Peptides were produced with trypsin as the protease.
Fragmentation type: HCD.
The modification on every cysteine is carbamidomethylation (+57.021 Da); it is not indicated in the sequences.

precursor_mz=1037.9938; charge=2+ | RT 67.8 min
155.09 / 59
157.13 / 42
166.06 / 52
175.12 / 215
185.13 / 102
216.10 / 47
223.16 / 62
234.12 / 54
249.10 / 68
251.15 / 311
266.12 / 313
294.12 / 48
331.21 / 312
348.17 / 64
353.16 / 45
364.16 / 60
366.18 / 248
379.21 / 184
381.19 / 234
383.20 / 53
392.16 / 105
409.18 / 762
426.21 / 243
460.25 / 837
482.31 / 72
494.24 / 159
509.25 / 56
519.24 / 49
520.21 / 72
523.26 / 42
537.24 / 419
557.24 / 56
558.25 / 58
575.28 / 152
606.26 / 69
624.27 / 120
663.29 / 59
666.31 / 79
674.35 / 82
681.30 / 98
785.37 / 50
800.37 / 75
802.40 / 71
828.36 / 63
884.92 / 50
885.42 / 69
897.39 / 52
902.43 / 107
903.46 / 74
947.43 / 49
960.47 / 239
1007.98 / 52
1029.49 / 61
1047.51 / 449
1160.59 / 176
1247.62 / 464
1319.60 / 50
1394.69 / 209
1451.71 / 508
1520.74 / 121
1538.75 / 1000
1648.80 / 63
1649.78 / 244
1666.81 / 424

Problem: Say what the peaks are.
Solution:
  175.12 y1 +R
  331.21 y3 +GV
  460.25 y4 +E
  575.28 y5 +D
  674.35 y6 +V
  802.40 y7 +Q
  903.46 y8 +T
  960.47 y9 +G
  1047.51 y10 +S
  1160.59 y11 +L
  1247.62 y12 +S
  1394.69 y13 +F
  1451.71 y14 +G
  1538.75 y15 +S
  1666.81 y16 +Q
  902.43 y17++ +H
  409.18 b3 +[+43.0058]-N[+0.9840]LH
  537.24 b4 +Q
  624.27 b5 +S
  681.30 b6 +G
  828.36 b7 +F
  1520.74 y15-H2O
  1648.80 y16-H2O
  1649.78 y16-NH3
  392.16 b3-NH3
  519.24 b4-H2O
  520.21 b4-NH3
  606.26 b5-H2O
  663.29 b6-H2O
  897.39 b8-H2O
  381.19 a3
  509.25 a4
  800.37 a7
  216.10 internal-QS
  223.16 internal-LH-CO
  251.15 internal-LH
  266.12 internal-HQ
  353.16 internal-HQS
  379.21 internal-LHQ

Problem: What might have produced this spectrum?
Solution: [+43.0058]-N[+0.9840]LHQSGFSLSGTQVDEGVR
Estimated probability: 99%

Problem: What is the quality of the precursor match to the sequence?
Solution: With a calculated m/z of 1037.9931, the error comes to +0.7 ppm.